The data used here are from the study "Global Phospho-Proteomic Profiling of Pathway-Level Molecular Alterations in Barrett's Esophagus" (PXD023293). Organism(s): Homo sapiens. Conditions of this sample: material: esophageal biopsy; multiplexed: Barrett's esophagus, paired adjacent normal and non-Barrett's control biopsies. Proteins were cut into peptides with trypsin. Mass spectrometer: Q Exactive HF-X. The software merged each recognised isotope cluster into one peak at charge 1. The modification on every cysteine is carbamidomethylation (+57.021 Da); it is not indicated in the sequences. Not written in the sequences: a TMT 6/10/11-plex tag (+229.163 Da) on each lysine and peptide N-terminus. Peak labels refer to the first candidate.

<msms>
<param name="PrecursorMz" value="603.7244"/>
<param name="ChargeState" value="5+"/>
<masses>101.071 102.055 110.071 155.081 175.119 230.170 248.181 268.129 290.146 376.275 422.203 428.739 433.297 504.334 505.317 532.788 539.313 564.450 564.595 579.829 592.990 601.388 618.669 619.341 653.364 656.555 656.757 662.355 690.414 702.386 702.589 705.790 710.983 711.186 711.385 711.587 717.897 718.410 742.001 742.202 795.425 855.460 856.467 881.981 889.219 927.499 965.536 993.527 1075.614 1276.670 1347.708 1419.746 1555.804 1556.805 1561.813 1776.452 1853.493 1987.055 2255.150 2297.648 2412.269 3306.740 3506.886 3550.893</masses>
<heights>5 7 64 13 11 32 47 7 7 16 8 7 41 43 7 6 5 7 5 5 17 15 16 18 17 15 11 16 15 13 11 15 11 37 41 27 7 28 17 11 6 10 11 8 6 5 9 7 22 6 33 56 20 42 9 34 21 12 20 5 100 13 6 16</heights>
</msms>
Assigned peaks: 230.170 = tag ion; 1075.614 = b6; 653.364 = b8++; 376.275 = y1; 855.460 = y11++; 505.317 = y2; 102.055 = imm. E; 717.897 = y8++; 1276.670 = y17-NH3++; 579.829 = b7-H2O++; 101.071 = imm. Q
Shortlist:
#1 TDGSQKTESSTEGKEQEEK (prob. 90%)
Modified residues: only the fixed ones
Formula: C114[13C]16H216N28[15N]4O48
Calculated monoisotopic mass: 3013.5863 Da
Error: -0.2 ppm
Share of listed intensity explained: 11%
Bonds covered: 5 of 18
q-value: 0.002
Protein: Matrin-3 (MATR3, P43243)
Organism: Homo sapiens